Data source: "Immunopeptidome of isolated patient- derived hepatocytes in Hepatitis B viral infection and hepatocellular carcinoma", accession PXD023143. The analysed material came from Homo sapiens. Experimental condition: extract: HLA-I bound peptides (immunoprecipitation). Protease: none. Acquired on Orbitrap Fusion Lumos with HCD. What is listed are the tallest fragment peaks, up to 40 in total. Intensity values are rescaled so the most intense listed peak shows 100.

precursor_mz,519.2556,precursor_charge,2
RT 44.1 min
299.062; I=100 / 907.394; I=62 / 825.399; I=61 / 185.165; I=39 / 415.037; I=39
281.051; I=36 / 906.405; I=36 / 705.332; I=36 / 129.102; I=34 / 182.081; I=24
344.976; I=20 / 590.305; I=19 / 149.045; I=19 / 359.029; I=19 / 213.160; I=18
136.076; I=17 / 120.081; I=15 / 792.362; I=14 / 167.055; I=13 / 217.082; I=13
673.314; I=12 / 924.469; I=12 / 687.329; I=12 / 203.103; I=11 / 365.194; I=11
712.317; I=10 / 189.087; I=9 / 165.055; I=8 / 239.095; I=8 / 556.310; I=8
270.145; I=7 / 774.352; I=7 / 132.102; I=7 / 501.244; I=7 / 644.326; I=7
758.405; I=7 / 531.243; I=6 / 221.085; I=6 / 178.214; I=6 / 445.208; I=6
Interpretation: (-17.03)-QPRPQDSNL
Match confidence: very high
Competing matches: none found
Share of listed intensity explained: 18%
Cleavages seen: 5 of 8
Source protein: Histone lysine demethylase PHF8 (PHF8, Q9UPP1)
Residues: 941-949
Peak assignments:
132.102 → y1
673.314 → y6
365.194 → b3
590.305 → b5
705.332 → b6
792.362 → b7
906.405 → b8
774.352 → b7-H2O